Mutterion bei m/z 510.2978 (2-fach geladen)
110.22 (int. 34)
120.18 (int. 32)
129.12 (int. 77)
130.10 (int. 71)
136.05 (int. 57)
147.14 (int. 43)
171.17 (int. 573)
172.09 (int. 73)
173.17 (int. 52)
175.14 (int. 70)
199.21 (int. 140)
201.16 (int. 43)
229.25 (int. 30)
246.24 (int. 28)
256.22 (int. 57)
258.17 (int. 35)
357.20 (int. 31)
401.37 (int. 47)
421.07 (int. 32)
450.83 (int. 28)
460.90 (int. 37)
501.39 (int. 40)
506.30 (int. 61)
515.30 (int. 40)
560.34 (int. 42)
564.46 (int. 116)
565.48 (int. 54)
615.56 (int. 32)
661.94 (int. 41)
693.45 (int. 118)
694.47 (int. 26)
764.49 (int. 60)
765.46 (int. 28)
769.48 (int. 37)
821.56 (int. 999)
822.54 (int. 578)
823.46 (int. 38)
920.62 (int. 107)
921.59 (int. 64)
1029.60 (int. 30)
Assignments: y1 +R (175.14) | y3 +IL (401.37) | y4 +Y (564.46) | y5 +E (693.45) | y6 +A (764.49) | y7 +G (821.56) | y8 +V (920.62) | y8 2+ (460.90) | b2 +VV (199.21) | b3 +G (256.22) | a2 (171.17) | p-H2O 2+ (501.39) | immonium Y (136.05) | y4 isotope (565.48) | y5 isotope (694.47) | y6 isotope (765.46) | y7 isotope (822.54) | y8 isotope (921.59)
Proposed sequence: VVGAEYILR [very high, 99%]
Mods: none
Monoisotopic mass: 1018.5811 Da
Share of listed intensity explained: 77%
Cleavages seen: 7 of 8
Precursor neutral mass: 1018.581 Da
Peptide ends: one end was not made by the enzyme
Order taken from the database: none

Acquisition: Enzyme used for proteolysis: trypsin. MS instrument: Orbitrap Fusion | fragmentation: HCD. Fragment tolerance: 0.5 m/z.